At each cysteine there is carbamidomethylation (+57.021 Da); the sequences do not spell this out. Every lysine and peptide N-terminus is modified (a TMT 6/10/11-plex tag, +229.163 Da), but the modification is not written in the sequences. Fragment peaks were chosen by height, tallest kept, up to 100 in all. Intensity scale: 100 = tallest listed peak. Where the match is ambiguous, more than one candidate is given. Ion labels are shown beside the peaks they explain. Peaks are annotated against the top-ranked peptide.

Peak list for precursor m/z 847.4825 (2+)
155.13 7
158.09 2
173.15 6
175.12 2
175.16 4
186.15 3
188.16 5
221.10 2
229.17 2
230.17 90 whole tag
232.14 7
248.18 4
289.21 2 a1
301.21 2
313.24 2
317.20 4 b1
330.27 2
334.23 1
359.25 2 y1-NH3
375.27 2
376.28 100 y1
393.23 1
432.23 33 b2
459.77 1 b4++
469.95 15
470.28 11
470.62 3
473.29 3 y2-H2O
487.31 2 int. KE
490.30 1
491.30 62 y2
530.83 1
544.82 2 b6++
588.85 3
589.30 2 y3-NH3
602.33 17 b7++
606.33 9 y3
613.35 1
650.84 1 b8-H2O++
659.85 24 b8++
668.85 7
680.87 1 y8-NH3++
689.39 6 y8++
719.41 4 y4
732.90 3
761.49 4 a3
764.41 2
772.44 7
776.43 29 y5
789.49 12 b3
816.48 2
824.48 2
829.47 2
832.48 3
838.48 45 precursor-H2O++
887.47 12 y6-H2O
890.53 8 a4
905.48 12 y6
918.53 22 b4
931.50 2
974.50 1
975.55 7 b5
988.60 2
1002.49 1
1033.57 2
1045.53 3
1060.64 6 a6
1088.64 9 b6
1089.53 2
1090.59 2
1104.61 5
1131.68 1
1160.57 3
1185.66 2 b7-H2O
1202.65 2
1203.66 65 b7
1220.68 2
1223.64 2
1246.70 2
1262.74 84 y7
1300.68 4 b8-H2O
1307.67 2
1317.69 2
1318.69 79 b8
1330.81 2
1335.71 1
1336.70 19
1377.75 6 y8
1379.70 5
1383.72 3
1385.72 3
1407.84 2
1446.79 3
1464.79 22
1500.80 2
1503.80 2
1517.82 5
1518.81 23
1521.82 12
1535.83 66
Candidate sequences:
1) SDKEGLDDK (99%)
Mods: only the fixed ones | Monoisotopic mass: 1692.9503 Da | Error: +0.1 ppm | Bond coverage: 8 of 8 | Protein match: Foldase protein PrsA (prsA, P60747) | Stretches of unproven order: none

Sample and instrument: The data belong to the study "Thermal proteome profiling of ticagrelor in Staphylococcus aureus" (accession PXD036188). The sample was prepared from Staphylococcus aureus. Sample conditions: tmt mix: ticagrelor doses and temperatures (2D thermal proteome profiling). Proteins were cut into peptides with trypsin. Measurements were performed with Q Exactive as the instrument.